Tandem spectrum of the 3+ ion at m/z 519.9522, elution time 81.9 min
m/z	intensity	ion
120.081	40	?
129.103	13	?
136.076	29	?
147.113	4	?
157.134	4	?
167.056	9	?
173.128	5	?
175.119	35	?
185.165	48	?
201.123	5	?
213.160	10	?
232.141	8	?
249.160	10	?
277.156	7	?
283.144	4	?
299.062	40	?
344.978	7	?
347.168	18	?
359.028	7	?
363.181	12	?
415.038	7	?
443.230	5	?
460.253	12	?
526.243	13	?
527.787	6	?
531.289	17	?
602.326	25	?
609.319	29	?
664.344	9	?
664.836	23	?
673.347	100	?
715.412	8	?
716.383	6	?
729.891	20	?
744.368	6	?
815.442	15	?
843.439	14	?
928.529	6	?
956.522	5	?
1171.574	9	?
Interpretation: unknown
Observed mass: 1556.835 Da

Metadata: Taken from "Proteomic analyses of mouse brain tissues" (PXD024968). The sample was obtained from Mus musculus. Protein digestion was performed with trypsin. Fragment spectra were generated by HCD and measured on Q Exactive HF.